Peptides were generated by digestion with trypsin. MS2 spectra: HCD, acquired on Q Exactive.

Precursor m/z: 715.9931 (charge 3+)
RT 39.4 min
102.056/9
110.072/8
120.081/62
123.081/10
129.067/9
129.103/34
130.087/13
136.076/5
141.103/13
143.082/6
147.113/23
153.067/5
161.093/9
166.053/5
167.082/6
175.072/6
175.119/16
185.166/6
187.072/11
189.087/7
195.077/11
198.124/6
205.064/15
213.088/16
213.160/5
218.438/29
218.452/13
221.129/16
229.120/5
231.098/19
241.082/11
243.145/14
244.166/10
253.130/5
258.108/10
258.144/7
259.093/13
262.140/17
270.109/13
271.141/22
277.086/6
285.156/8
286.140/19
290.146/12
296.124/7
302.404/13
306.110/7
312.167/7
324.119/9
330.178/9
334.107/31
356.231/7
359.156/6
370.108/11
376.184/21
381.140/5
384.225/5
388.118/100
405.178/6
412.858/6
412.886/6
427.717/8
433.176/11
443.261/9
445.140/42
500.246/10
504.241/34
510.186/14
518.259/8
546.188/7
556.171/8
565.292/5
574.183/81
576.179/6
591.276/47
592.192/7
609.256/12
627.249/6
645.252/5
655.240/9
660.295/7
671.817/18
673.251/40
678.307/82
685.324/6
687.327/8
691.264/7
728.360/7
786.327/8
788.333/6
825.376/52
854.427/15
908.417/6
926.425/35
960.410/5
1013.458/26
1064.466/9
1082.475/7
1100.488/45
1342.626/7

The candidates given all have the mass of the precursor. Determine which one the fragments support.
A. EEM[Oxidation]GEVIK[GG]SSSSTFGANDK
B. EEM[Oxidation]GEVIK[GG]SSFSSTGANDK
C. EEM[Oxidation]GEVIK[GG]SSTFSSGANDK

EEM[Oxidation]GEVIK[GG]SSTFSSGANDK, option C.

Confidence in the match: very high, 99%
Ion assignments:
- 102.056: a1
- 120.081: imm(F)
- 129.067: internal-GA
- 129.103: y1-H2O
- 130.087: y1-NH3
- 147.113: y1
- 161.093: internal-ST-CO
- 175.072: internal-SS
- 185.166: internal-VI-CO
- 187.072: internal-GE
- 189.087: internal-ST
- 205.064: internal-M[Oxidation]G
- 213.160: internal-VI
- 229.120: internal-EV
- 231.098: a2
- 241.082: b2-H2O
- 259.093: b2
- 262.140: y2
- 277.086: internal-EM[Oxidation]
- 286.140: internal-GEV
- 312.167: internal-K[GG]S-H2O
- 330.178: internal-K[GG]S
- 334.107: internal-EM[Oxidation]G
- 356.231: internal-IK[GG]
- 359.156: y3-NH3
- 376.184: y3
- 388.118: b3-H2O
- 433.176: internal-M[Oxidation]GEV
- 443.261: internal-IK[GG]S
- 445.140: b4-H2O
- 504.241: y5
- 518.259: internal-K[GG]SST
- 574.183: b5-H2O
- 591.276: y6
- 592.192: b5
- 660.295: y7-H2O
- 671.817: y12(2+)
- 673.251: b6-H2O
- 678.307: y7
- 691.264: b6
- 728.360: y13(2+)
- 825.376: y8
- 908.417: y9-H2O
- 926.425: y9
- 1013.458: y10
- 1082.475: y11-H2O
- 1100.488: y11
- 1342.626: y12